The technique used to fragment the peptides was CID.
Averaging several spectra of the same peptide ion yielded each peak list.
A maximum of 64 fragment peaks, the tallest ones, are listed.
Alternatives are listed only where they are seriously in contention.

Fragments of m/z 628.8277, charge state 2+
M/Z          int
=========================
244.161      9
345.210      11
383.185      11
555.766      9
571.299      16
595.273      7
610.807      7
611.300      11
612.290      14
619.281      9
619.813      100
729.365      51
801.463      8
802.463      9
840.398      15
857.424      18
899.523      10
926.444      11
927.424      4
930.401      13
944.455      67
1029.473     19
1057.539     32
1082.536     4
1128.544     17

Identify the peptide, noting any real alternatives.
QALSQTGPETPK, 0.99

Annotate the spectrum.
y2	244.161
y3	345.210
b4-NH3	383.185
y5	571.299
b6-H2O	611.300
b6-NH3	612.290
precursor-H2O++	619.813
y7	729.365
y8-NH3	840.398
y8	857.424
y9-H2O	926.444
y9-NH3	927.424
y9	944.455
y10	1057.539

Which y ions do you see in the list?
y2, y3, y5, y7, y8, y9 and y10.

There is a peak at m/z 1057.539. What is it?
That peak, m/z 1057.539, is y10: the last 10 residues (LSQTGPETPK), charge 1+.